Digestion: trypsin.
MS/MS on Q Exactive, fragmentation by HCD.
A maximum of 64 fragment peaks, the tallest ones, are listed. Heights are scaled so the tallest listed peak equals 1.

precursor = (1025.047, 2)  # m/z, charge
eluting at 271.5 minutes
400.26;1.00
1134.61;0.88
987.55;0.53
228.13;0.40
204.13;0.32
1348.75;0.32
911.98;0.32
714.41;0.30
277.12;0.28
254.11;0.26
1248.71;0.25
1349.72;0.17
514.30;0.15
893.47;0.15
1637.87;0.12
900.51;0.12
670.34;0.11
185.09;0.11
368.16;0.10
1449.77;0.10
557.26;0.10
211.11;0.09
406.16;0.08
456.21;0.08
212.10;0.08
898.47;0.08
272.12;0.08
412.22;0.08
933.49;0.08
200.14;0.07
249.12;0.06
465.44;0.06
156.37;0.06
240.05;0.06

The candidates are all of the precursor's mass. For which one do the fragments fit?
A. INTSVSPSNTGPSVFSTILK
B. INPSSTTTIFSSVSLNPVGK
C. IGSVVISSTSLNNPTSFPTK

Candidate B. Matches (b and y ions) = 1 for A, 11 for B and 0 for C.

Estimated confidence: confident, 99%
Peak labels:
* 400.26 = y4
* 1134.61 = y11
* 987.55 = y10
* 228.13 = b2
* 204.13 = y2
* 1348.75 = y13
* 714.41 = y7
* 254.11 = internal-PSS-18
* 514.30 = y5
* 1637.87 = y16
* 900.51 = y9
* 185.09 = internal-PS
* 211.11 = b2-17
* 212.10 = internal-NP
* 272.12 = internal-PSS
* 412.22 = b4
* 200.14 = a2